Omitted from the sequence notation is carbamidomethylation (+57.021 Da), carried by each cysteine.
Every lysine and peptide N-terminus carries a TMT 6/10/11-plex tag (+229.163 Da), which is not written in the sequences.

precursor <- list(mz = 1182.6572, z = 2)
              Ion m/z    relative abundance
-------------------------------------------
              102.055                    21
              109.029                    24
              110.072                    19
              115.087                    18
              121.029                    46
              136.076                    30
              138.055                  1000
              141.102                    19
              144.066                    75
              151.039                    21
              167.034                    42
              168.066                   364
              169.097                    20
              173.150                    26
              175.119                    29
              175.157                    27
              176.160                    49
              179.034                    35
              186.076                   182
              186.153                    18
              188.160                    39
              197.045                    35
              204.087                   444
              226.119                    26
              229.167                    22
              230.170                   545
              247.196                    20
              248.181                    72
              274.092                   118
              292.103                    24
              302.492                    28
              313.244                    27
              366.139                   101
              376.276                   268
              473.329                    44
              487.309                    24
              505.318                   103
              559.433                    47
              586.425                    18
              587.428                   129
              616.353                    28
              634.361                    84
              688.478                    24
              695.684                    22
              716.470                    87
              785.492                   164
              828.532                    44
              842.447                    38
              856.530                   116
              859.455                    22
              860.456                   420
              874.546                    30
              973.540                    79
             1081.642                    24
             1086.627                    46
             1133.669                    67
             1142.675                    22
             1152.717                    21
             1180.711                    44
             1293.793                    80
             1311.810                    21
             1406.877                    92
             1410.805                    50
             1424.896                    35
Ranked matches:
#1 KES[+79.9663]APQVLLPEEEK (prob. 0.99)
Molecular formula: C94[13C]12H178N20[15N]3O34P
Precursor neutral mass: 2363.300 Da
Peak identities: y1 +K (376.276), y2 +E (505.318), y3 +E (634.361), y5 +PE (860.456), y6 +L (973.540), y7 +L (1086.627), y10 +PQV (1410.805), b1 +K (587.428), b2 +E (716.470), y2-H2O (487.309), y3-H2O (616.353), y5-H2O (842.447), b3-H3PO4 (785.492), b4-H3PO4 (856.530), b6-H3PO4 (1081.642), b7-H3PO4 (1180.711), b8-H3PO4 (1293.793), b9-H3PO4 (1406.877), a1 (559.433), a2 (688.478), parent-H3PO4++ (1133.669), immonium E (102.055), cleaved tag (230.170)

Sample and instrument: Sample from Homo sapiens. Sample conditions: strain: MCF-7; material: cells; mixed conditions: estrogen; estrogen plus rapamycin. The experiment used Q Exactive as its mass spectrometer.